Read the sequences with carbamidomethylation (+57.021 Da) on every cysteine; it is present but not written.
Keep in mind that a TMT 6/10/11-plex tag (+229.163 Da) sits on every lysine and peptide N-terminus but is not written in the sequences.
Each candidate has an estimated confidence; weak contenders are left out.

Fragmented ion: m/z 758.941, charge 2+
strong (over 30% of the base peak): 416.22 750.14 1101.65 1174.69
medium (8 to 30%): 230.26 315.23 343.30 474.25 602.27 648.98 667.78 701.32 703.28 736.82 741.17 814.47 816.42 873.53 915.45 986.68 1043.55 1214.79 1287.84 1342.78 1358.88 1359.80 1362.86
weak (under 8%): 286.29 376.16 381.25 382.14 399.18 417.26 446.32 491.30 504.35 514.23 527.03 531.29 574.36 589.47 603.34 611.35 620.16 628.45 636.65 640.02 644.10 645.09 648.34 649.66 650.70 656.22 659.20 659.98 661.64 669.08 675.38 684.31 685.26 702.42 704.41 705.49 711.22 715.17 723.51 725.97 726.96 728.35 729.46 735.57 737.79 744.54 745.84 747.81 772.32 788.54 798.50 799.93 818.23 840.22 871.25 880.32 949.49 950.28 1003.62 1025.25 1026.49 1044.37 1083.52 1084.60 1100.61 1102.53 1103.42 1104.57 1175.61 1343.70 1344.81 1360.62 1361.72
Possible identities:
1. LMQTIGLDLQR, probability 99%
Modifications: only the fixed ones
Molecular formula: C63[13C]4H118N17[15N]O19S
Monoisotopic mass: 1515.8646 Da
Cleavages seen: 10 of 10
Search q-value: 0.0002
From protein: Uncharacterized protein (PAPYR_6470, A0ABQ8UKE6)
Residues: 1032-1042
Taxon: Paratrimastix pyriformis
Residues whose order the peaks leave open: none
Fragment assignments: 416.22 is y3+, 531.29 is y4+, 701.32 is y6+, 814.47 is y7+, 915.45 is y8+, 1043.55 is y9+, 1174.69 is y10+, 343.30 is b1+, 474.25 is b2+, 602.27 is b3+, 703.28 is b4+, 816.42 is b5+, 873.53 is b6+, 986.68 is b7+, 1101.65 is b8+, 1214.79 is b9+, 1342.78 is b10+, 684.31 is y6-NH3+, 1026.49 is y9-NH3+, 798.50 is b5-H2O+, 1083.52 is b8-H2O+, 315.23 is a1+, 446.32 is a2+, 574.36 is a3+, 675.38 is a4+, 750.14 is precursor-H2O++, 417.26 is y3+ isotope, 603.34 is b3+ isotope, 702.42 is y6+ isotope, 704.41 is b4+ isotope, 1044.37 is y9+ isotope, 1102.53 is b8+ isotope, 1175.61 is y10+ isotope, 1343.70 is b10+ isotope

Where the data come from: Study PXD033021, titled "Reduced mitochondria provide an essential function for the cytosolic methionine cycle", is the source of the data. The sample was taken from Paratrimastix pyriformis. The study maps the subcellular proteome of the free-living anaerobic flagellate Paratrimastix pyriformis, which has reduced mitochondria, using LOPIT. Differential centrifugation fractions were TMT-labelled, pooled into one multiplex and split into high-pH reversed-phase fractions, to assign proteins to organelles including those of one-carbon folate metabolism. Recorded for this sample: material: cells; tmt channels: differential centrifugation subcellular fractions (LOPIT). The digesting enzyme was trypsin. Acquisition: CID on Orbitrap Fusion. The fragment scans are low resolution (about ±0.5 m/z).